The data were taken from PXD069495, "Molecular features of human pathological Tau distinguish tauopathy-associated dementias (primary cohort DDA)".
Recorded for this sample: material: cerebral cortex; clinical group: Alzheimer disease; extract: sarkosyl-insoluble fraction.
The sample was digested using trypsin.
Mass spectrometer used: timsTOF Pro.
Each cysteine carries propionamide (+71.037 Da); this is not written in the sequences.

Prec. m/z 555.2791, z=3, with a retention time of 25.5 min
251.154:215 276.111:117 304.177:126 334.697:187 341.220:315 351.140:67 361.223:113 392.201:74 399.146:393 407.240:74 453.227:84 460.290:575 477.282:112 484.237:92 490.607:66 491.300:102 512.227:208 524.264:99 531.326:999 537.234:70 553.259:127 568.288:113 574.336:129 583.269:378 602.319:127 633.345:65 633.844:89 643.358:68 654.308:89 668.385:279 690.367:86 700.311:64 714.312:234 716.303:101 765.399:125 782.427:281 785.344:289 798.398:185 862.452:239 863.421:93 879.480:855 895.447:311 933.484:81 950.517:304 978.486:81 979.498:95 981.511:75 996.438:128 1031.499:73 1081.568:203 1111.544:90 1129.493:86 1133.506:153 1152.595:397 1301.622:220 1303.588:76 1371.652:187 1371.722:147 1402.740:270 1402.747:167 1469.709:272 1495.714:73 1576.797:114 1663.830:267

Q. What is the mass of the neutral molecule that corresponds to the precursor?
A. Result 1662.815 Da; calc: (m/z − 1.00728) × 3.

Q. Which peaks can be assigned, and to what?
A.
- y5, 531.33
- y8, 879.48
- y4, 460.29
- y11, 1152.60
- b3, 399.15
- b5, 583.27
- y9, 950.52
- b7, 785.34
- y7, 782.43
- y6, 668.39
- y13, 1402.74
- p, 1663.83
- y8-NH3, 862.45
- b6, 714.31
- b4, 512.23
- y10, 1081.57
- y6++, 334.70
- b10, 1133.51
- b9, 996.44
- y7-NH3, 765.40
- y14, 1576.80
- y3, 361.22
- y11-NH3++, 568.29
- a4, 484.24
- y12++ M+1, 633.84
- int. HLAM, 453.23
- y9-NH3, 933.48
- b12, 1303.59
- int. HAVV, 407.24
- y12++, 633.35

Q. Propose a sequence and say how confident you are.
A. SCHLAMAPNHAVVSR
ID confidence: very high, 99%
Not ruled out: -